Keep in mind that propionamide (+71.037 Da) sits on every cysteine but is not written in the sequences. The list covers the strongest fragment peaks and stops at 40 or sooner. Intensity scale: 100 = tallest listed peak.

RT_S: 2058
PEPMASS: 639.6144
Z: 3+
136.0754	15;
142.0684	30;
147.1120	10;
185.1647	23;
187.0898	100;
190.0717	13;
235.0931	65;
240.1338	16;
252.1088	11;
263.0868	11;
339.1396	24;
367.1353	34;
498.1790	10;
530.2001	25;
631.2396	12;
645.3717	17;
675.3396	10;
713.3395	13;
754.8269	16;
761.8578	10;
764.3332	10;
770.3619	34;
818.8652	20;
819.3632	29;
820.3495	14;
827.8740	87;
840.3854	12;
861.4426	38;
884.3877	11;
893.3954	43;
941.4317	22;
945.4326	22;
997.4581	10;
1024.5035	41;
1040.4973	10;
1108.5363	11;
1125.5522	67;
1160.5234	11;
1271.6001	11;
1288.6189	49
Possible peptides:
- MMN(+0.98)GGHYTYSENRVEK	near certain
Modifications: deamidation on N3
Molecular formula: C80H121N23O28S2
Calculated monoisotopic mass: 1915.8193 Da
Matched intensity: 61%
Bonds covered: 10 of 15
Protein's organism: Homo sapiens
Measured neutral mass: 1915.821 Da
Assignments:
y1	147.11
y5	645.37
y7	861.44
y8	1024.50
y9	1125.55
y10	1288.62
y11++	713.34
y13++	770.36
y14++	827.87
y15++	893.40
b2	263.09
y9-NH3	1108.54
y10-NH3	1271.60
y14-H2O++	818.87
y14-NH3++	819.36
y15-H2O++	884.39
a2	235.09
int(GGH)	252.11
int(N(+0.98)GGH)	367.14
Imm-Y	136.08

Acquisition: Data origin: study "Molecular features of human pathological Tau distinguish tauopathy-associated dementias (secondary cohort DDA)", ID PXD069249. The sample comes from Homo sapiens. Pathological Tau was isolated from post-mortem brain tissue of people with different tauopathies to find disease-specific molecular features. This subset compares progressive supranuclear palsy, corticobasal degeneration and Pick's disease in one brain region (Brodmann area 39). The enzyme used for digestion was trypsin. MS instrument: Q Exactive HF | fragmentation: HCD.